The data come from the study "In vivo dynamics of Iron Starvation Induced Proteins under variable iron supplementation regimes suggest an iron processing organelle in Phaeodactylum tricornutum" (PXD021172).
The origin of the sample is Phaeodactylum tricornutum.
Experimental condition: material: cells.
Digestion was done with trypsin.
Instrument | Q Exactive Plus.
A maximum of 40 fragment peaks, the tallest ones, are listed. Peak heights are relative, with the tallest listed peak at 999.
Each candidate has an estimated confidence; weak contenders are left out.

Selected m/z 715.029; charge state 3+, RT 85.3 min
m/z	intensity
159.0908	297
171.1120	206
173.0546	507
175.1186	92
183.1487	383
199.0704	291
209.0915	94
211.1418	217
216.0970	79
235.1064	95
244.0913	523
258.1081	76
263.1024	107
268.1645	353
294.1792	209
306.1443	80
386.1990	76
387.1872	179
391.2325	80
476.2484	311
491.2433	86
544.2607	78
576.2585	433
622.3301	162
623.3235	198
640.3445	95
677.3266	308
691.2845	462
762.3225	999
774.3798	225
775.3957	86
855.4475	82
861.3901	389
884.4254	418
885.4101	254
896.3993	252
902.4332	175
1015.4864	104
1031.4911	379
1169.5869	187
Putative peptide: QPPLGFFDPLGLVADGDQEK - high
Modifications: none
Calculated monoisotopic mass: 2142.0633 Da
Share of listed intensity explained: 78%
Bond coverage: 8 of 19
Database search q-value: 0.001
Precursor neutral mass: 2142.065 Da
Specificity: one end was not made by the enzyme
Interpreted peaks: y5 = 576.2585; y6 = 691.2845; y7 = 762.3225; y8 = 861.3901; y10 = 1031.4911; b6 = 640.3445; b8 = 902.4332; b11 = 1169.5869; y3-H2O = 386.1990; y3-NH3 = 387.1872; b2-NH3 = 209.0915; b3-NH3 = 306.1443; b5-NH3 = 476.2484; b6-H2O = 622.3301; b8-H2O = 884.4254; b8-NH3 = 885.4101; LG internal = 171.1120; DG internal = 173.0546; PL-CO internal = 183.1487; PL internal = 211.1418; DQ-CO internal = 216.0970; FD-CO internal = 235.1064; DQ internal = 244.0913; QE internal = 258.1081; FD internal = 263.1024; PLG internal = 268.1645; PLGFFD internal = 677.3266